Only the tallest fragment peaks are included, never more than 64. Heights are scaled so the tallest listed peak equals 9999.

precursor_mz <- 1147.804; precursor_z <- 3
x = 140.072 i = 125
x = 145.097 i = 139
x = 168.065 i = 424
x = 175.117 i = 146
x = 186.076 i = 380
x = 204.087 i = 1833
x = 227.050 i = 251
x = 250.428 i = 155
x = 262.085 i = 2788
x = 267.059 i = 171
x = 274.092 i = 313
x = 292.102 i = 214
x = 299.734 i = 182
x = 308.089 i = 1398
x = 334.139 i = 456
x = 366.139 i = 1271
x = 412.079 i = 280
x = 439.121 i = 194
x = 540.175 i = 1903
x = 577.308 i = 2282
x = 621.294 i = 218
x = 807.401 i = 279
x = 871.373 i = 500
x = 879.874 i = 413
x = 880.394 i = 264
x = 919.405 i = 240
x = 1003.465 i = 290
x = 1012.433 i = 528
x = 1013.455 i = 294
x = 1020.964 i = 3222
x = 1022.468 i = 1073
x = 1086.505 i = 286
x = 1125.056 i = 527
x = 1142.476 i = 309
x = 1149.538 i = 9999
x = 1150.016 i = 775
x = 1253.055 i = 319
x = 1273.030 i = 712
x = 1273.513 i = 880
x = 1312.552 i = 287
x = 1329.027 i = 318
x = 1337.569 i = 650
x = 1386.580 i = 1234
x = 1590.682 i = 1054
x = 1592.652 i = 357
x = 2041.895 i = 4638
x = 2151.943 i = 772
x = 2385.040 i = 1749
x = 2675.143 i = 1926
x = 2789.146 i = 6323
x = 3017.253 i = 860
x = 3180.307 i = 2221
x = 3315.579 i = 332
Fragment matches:
y1 +R: 175.117
y5: 577.308
y18++: 1020.964
y21 +SEQ: 2385.040
y22++ +C[Carbamidomethyl]: 1273.030
y23++ +E: 1337.569
y24 +D: 2789.146
y26 +DI: 3017.253
y27 +Y: 3180.307
b2 +TC[Carbamidomethyl]: 262.085
b4 +YD: 540.175
y18-NH3++: 1012.433
y19-NH3: 2151.943
Top hit: TC[Carbamidomethyl]YDIDEC[Carbamidomethyl]SEQPSVC[Carbamidomethyl]GSHTIC[Carbamidomethyl]NNHPGTFR, probable, 90%
Chemical formula: C139H209N43O52S4
Calculated mass: 3440.3915 Da
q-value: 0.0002
Species: Homo sapiens
Neutral mass: 3440.390 Da
Residues whose order the peaks leave open: T1-C2, S9-Q11, P12-H24, P25-F28

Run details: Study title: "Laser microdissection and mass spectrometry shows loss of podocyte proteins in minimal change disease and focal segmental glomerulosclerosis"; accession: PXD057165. Species of origin: Homo sapiens. Protein digestion was performed with trypsin. Tandem mass spectra were obtained on Q Exactive.